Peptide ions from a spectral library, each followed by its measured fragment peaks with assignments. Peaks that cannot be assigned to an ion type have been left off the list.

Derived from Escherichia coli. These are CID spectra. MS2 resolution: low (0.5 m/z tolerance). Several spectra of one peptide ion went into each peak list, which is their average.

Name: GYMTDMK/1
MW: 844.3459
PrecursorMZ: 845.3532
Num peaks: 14
393.10 20 y3
394.10 6 y3 isotope
494.20 31 y4
495.20 8 y4 isotope
550.00 34 b5-H2O
551.00 9 b5-H2O isotope
568.10 24 b5
569.20 7 b5 isotope
607.20 10 y5-H2O
625.20 34 y5
626.20 9 y5 isotope
681.20 45 b6-H2O
699.20 34 b6
827.20 100 p-H2O
Conf.: 99%

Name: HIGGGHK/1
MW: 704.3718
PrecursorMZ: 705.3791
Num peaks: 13
422.20 10 b5
423.20 2 b5 isotope
437.20 13 y5-H2O
438.30 2 y5-H2O isotope
455.20 31 y5
456.30 5 y5 isotope
541.20 14 b6-H2O
542.30 5 b6-H2O isotope
559.20 35 b6
560.30 7 b6 isotope
568.30 12 y6
569.30 2 y6 isotope
687.30 100 p-H2O
Conf.: 99%

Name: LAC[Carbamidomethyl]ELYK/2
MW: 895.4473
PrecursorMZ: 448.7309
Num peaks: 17
147.10 2 y1
157.10 7 a2
185.10 14 b2
310.20 8 y2
345.20 4 b3
356.70 10 y5++
423.30 2 y3
552.20 8 y4
553.30 1 y4 isotope
587.20 4 b5
588.10 1 b5 isotope
712.20 100 y5
713.30 30 y5 isotope
750.10 7 b6
751.20 3 b6 isotope
783.20 20 y6
784.30 7 y6 isotope
Conf.: 99%

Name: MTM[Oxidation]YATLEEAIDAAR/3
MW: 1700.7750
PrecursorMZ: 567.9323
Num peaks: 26
317.30 27 y3
432.20 100 y4
433.30 10 y4 isotope
479.20 35 b8++
545.20 45 y5
546.30 8 y5 isotope
579.40 64 b10++
614.20 30 b5
615.30 8 b5 isotope
616.40 53 y6
617.40 14 y6 isotope
635.90 62 b11++
693.50 15 b12++
697.30 24 b6-H2O
698.30 9 b6-H2O isotope
715.40 35 b6
716.50 15 b6 isotope
729.10 31 b13++
735.50 60 y13++
764.60 27 b14++
828.30 22 b7
829.30 13 b7 isotope
957.30 14 b8
1086.50 11 b9
1157.50 29 b10
1158.50 9 b10 isotope
Conf.: 90%
Other possibilities: M[Oxidation]TMYATLEEAIDAAR, probability 10%